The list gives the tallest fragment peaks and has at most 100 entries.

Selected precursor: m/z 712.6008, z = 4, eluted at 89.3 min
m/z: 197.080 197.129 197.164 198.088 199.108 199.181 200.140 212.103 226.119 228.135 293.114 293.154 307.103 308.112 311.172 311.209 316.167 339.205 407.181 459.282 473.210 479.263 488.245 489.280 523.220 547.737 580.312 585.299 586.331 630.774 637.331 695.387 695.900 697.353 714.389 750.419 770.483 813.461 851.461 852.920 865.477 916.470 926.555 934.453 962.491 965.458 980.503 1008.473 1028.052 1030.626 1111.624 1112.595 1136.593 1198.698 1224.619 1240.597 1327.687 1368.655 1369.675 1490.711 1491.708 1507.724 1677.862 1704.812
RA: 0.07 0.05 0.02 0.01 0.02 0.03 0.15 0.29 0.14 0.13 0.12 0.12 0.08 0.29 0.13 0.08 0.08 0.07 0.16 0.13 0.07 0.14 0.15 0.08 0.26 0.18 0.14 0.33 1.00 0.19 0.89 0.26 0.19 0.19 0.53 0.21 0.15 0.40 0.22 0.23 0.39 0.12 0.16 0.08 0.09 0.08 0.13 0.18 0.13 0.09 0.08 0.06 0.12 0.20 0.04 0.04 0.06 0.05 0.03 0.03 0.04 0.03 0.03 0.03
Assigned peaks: 200.14 y2-H2O, 479.26 y5, 488.25 b11+++, 580.31 y6, 637.33 y7, 750.42 y8, 851.46 y9, 852.92 b13++, 934.45 b14++, 962.49 y10-H2O, 980.50 y10, 1008.47 b8, 1368.66 y13-NH3, 1704.81 b13
Best match: MKDYDELLKYYELYETIGTGGFAK
P(correct): 90%
Next best: none found
PTMs: none
Molecular formula: C132H195N27O41S
Theoretical neutral mass: 2846.3724 Da
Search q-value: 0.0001
Protein: Maternal embryonic leucine zipper kinase (Melk, Q61846)
Position in protein: 1-24
Species: Mus musculus
Neutral mass: 2846.374 Da

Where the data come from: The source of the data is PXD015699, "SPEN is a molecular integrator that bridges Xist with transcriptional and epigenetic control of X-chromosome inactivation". The sample originates from Mus musculus. The sample: material: nuclear extract; extract: GFP-trap immunoprecipitate. The protein sample was treated with trypsin for digestion. The instrument was Q Exactive HF-X, and the fragmentation method was HCD.